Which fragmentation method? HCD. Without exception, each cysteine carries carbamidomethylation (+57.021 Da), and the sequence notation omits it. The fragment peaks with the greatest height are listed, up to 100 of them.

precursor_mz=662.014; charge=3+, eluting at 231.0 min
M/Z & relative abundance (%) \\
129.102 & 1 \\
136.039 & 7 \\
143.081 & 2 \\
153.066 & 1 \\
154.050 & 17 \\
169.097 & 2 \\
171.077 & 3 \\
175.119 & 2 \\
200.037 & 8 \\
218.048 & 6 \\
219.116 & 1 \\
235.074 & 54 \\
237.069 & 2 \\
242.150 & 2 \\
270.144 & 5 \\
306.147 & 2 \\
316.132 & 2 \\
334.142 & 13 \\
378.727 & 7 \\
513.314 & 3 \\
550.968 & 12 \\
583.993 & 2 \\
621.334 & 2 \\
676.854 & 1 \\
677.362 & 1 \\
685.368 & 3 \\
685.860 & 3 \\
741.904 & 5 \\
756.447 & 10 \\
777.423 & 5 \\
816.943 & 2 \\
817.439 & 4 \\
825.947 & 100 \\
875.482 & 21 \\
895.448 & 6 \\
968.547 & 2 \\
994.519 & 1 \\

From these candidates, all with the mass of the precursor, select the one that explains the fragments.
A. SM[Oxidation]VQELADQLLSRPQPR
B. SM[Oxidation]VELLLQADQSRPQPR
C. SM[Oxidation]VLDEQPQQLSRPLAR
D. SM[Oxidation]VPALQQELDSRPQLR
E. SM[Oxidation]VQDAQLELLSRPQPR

SM[Oxidation]VPALQQELDSRPQLR, choice D. Series b and y, matched ions: 5 for A, 5 for B, 5 for C, 12 for D and 5 for E.

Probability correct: 99%
Annotated peaks: int. PA (169.097), b(2)-CH4SO (171.077), y(1) (175.119), b(2) (235.074), int. LQ (242.150), b(3)-CH4SO (270.144), a(3) (306.147), b(3)-H2O (316.132), b(3) (334.142), y(6) 2+ (378.727), y(4) (513.314), y(14) 3+ (550.968), y(15) 3+ (583.993), y(10) 2+ (621.334), y(11)-NH3 2+ (676.854), y(11)-NH3 2+ iso1 (677.362), y(11) 2+ (685.368), y(12) 2+ (741.904), y(6) (756.447), y(13) 2+ (777.423), y(14)-H2O 2+ (816.943), y(14)-NH3 2+ (817.439), y(14) 2+ (825.947), y(15) 2+ (875.482)